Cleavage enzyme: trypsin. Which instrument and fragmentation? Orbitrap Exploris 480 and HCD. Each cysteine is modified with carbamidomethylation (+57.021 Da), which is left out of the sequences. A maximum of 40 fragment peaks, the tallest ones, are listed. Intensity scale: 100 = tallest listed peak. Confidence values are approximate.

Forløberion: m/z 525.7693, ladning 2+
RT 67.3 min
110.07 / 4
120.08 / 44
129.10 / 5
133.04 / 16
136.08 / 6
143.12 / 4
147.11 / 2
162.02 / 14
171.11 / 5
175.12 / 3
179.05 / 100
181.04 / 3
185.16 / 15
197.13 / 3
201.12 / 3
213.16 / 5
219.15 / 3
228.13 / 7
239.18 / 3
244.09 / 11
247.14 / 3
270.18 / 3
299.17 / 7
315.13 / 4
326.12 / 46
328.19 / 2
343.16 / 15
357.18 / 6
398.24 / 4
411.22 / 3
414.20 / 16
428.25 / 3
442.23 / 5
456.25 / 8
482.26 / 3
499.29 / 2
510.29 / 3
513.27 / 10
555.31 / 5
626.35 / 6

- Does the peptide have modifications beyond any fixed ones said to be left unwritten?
  No, nothing to report.

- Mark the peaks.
  179.05: y1, 326.12: y2, 120.08: Imm-F, 133.04: Imm-C(cam), 185.16: a2, 343.16: int. DGAV, 244.09: int. DGA, 456.25: b5, 299.17: int. GAVA, 228.13: int. GAV, 626.35: b7, 357.18: int. LDGA, 213.16: b2, 171.11: int. AV, 555.31: b6, 143.12: int. AV-CO, 270.18: int. VAV, 428.25: a5, 219.15: int. VF-CO, 247.14: int. VF, 328.19: b3

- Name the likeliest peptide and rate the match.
  1) VLDGAVAVFC (99%)

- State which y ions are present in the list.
  y1 and y2.

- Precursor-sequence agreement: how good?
  Calculated m/z 525.7681 implies an error of +2.4 ppm.